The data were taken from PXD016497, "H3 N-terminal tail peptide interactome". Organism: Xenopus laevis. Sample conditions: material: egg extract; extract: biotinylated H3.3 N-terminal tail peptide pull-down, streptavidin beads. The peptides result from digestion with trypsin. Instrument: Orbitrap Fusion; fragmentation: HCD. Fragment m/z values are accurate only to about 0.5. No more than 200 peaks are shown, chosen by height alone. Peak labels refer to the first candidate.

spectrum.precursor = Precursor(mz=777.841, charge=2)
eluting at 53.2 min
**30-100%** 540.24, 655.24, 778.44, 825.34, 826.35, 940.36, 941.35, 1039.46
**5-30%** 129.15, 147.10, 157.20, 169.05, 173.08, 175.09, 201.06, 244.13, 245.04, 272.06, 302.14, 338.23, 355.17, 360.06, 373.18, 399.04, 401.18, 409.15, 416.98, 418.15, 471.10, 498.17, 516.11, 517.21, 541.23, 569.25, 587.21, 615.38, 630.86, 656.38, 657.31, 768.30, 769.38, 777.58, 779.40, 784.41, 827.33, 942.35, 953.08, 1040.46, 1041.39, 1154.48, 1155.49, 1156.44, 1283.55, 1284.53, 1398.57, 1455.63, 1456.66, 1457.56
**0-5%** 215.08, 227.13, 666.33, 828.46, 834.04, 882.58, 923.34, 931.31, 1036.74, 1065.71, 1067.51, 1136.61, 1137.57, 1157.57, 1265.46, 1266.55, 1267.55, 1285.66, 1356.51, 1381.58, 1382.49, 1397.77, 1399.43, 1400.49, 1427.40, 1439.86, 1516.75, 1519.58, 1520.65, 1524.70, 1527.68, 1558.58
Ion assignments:
a_2	129.15
y_1	175.09
a_3	244.13
b_3	272.06
y_2	338.23
a_4	373.18
b_4	401.18
y_3	409.15
b_5-H2O	498.17
b_5	516.11
b_5 iso1	517.21
y_4	540.24
y_4 iso1	541.23
a_6	587.21
b_6	615.38
y_5	655.24
y_5 iso1	656.38
y_6	768.30
y_7	825.34
y_7 iso1	826.35
y_8-NH3	923.34
y_8	940.36
y_8 iso1	941.35
y_9	1039.46
y_9 iso1	1040.46
y_10-H2O	1136.61
y_10-NH3	1137.57
y_10	1154.48
y_11-H2O	1265.46
y_11-NH3	1266.55
y_11-NH3 iso1	1267.55
y_11	1283.55
y_12-NH3	1381.58
y_12-NH3 iso1	1382.49
y_12	1398.57
y_12 iso1	1399.43
y_13	1455.63
y_13 iso1	1456.66
Top hit: VGDEDVDGIDMAYR [very high]
Modified residues: none; Formula: C64H99N17O26S; Share of listed intensity explained: 61%; Backbone bonds with an ion: 13 of 13; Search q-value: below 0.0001; Neutral mass: 1553.667 Da; Order not fixed by the main ion series: none